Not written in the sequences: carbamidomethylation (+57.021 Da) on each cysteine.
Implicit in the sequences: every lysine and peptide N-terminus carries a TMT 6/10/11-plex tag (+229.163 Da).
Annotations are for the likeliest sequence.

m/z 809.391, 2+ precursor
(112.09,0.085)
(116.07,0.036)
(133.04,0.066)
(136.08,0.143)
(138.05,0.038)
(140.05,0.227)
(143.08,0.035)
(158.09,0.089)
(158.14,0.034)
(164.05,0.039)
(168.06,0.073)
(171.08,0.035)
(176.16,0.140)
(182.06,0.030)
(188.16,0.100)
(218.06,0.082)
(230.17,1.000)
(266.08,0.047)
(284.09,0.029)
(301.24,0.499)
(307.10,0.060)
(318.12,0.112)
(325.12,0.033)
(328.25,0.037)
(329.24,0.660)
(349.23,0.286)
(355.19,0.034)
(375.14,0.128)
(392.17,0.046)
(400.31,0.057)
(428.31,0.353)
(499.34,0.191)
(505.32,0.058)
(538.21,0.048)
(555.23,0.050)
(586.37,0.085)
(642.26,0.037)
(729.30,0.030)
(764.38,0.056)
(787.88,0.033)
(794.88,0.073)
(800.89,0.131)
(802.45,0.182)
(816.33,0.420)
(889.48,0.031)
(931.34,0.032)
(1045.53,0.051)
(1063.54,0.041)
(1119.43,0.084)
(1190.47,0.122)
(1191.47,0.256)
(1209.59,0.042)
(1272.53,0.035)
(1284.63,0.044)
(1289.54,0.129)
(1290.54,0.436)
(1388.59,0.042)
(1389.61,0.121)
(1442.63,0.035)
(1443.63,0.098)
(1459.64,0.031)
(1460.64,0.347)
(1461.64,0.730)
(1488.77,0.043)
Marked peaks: 392.17 is y3, 555.23 is y4, 642.26 is y5, 729.30 is y6, 816.33 is y7, 1119.43 is y10, 1190.47 is y11, 1289.54 is y12, 329.24 is b1, 428.31 is b2, 499.34 is b3, 586.37 is b4, 802.45 is b6, 889.48 is b7, 1063.54 is b9, 158.09 is y1-17, 318.12 is y2-17, 375.14 is y3-17, 538.21 is y4-17, 1045.53 is b9-18, 301.24 is a1, 400.31 is a2, 218.06 is internal GC, 112.09 is imm(R-17), 133.04 is imm(C(cam)), 136.08 is imm(Y), 230.17 is whole tag
Peptide call: VVASTDSSSYGCR
ID confidence: firm
Other contenders: none found
Modifications: only the fixed ones | Monoisotopic mass: 1616.7667 Da | Share of listed intensity explained: 55% | Bonds covered: 9 of 12 | Taxon: Nematostella vectensis | Order not fixed by the main ion series: T5-D6, G11-R13

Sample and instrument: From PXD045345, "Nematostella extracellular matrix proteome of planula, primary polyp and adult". Organism(s): Nematostella vectensis. Conditions of this sample: material: decellularized mesoglea (extracellular matrix). Proteolytic enzyme: trypsin. Instrument used: Q Exactive.